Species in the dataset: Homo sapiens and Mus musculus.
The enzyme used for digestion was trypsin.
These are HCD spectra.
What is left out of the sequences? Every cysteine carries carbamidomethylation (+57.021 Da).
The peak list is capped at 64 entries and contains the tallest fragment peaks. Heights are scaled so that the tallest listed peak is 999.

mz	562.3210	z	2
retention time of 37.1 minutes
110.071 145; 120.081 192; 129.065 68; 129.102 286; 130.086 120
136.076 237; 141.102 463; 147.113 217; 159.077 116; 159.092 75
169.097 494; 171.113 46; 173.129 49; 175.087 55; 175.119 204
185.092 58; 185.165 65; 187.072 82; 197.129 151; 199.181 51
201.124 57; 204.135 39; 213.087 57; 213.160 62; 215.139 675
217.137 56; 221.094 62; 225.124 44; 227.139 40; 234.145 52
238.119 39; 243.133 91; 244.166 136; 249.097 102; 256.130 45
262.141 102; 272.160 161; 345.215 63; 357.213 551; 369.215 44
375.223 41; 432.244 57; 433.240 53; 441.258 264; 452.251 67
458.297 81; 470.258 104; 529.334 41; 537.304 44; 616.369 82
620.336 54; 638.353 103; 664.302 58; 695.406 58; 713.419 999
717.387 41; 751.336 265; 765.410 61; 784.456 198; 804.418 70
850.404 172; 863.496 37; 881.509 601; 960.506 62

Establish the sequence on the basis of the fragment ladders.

The precursor's neutral mass is 1122.627 Da, given m/z 562.3210 and charge 2+.

y series, C-terminal residue first, counted from water plus a proton (19.018):
y1 147.113: +128.095 = K
y2 244.166: +97.053 = P
y3 345.215: +101.049 = T
y4 458.297: +113.082 = L/I
y5 529.334: +71.037 = A
y6 616.369: +87.035 = S
y7 713.419: +97.050 = P
y8 784.456: +71.037 = A
y9 881.509: +97.053 = P
From the last y ion to the whole peptide (MH+): 242.13 = possibly E + L/I, or K + N (order not shown)

From these steps alone: {242.13}PAPSALTPK. Each L may be isoleucine.

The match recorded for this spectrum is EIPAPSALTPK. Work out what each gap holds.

242.13 = EI (calculated 242.127)
Total: 1122.628 Da calculated, 1122.627 Da from the precursor.

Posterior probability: 99%
Labelled peaks: y1 at 147.113 | y2 at 244.166 | y3 at 345.215 | y4 at 458.297 | y5 at 529.334 | y6 at 616.369 | y7 at 713.419 | y7(2+) at 357.213 | y8 at 784.456 | y9 at 881.509 | y9(2+) at 441.258 | b2 at 243.133 | y1-H2O at 129.102 | y1-NH3 at 130.086 | y2-NH3 at 227.139 | y7-H2O at 695.406 | y9-H2O at 863.496 | b2-H2O at 225.124 | a2 at 215.139 | int(PA-CO) at 141.102 | int(SA) at 159.077 | int(PA) at 169.097 | int(PS) at 185.092 | int(APS-H2O) at 238.119 | int(APS) at 256.130 | int(SAL) at 272.160 | int(PSAL) at 369.215 | int(PSALT) at 470.258 | int(PAPSAL) at 537.304